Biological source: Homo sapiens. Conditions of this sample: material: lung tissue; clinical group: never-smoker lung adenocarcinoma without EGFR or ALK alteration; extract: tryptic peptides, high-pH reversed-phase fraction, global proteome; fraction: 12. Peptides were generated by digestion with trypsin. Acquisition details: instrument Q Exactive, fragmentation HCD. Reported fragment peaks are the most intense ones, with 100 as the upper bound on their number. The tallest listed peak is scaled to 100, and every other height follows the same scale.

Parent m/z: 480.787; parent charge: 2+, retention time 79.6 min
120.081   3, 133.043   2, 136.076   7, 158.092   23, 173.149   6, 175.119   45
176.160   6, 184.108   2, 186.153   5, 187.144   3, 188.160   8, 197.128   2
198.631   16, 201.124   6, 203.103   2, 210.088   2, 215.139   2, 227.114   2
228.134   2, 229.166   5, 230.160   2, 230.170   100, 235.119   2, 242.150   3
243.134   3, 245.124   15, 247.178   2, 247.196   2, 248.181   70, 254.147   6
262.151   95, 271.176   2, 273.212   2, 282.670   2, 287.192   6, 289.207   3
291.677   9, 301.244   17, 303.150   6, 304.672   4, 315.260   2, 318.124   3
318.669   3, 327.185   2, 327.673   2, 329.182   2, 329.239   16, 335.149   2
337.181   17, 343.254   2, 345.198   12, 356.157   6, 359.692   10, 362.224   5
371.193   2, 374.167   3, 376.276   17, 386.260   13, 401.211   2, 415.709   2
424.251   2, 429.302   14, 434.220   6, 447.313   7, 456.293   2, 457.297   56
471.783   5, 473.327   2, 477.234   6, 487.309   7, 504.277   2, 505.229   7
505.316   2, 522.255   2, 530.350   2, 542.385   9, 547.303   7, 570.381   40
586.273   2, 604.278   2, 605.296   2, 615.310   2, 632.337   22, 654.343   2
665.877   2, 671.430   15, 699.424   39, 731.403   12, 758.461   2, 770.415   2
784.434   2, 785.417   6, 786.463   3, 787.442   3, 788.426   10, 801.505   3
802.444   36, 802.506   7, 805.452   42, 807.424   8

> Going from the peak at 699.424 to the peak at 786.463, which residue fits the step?
The spacing of 87.039 matches serine (S), whose residue mass is 87.032.

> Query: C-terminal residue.
It is arginine (R).

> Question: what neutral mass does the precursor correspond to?
959.559 Da, i.e. (m/z − 1.00728) × 2.

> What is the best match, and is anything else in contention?
(+229.16)-VGALESR
Estimated confidence: 95%
Also possible: none in contention

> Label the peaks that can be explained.
230.17: intact tag, 262.15: y2, 457.30: b3, 175.12: y1, 570.38: b4, 699.42: b5, 158.09: y1-NH3, 632.34: y6, 301.24: a1, 329.24: b1, 245.12: y2-NH3, 671.43: a5, 429.30: a3, 386.26: b2, 542.39: a4, 471.78: p-H2O 2+, 786.46: b6, 243.13: internal-LE, 374.17: y3-NH3, 242.15: internal-GAL, 504.28: y4, 758.46: a6, 371.19: internal-GALE, 215.14: internal-LE-CO, 615.31: y6-NH3

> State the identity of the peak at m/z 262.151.
The peak at m/z 262.151 belongs to y2, i.e. the last 2 residues (SR), charge 1+.

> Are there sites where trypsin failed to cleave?
No site was missed.

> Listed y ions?
y1, y2, y4 and y6.

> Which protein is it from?
Leukotriene A-4 hydrolase (LTA4H, P09960), residues 207 to 213.